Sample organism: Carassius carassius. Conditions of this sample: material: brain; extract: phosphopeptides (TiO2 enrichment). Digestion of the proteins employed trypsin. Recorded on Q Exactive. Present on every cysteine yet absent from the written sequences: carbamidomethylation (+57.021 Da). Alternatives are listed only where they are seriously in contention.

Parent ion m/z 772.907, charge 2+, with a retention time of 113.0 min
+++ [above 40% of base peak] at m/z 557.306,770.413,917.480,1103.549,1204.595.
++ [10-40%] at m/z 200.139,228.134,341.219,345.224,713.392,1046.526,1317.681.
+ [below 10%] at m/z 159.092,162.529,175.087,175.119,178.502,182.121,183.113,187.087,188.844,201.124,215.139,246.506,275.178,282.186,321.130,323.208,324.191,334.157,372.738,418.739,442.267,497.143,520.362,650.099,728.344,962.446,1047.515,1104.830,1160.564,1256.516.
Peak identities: y1+ = 175.119, y3+ = 345.224, y5+ = 557.306, y7+ = 713.392, y8+ = 770.413, y9+ = 917.480, y10+ = 1046.526, y11+ = 1103.549, y12+ = 1204.595, y13+ = 1317.681, b2+ = 228.134, b3+ = 341.219, b4+ = 442.267, b3-H2O+ = 323.208, b3-NH3+ = 324.191, a2+ = 200.139, internal LT = 215.139
Best match: NILTGEFGGVPDVAR
Assignment confidence: weak, 50%
Close rivals: NLLTGEFGGVPDVAR (weak, 50%)
The I/L forms fit the peaks equally well.
Precursor neutral mass: 1543.799 Da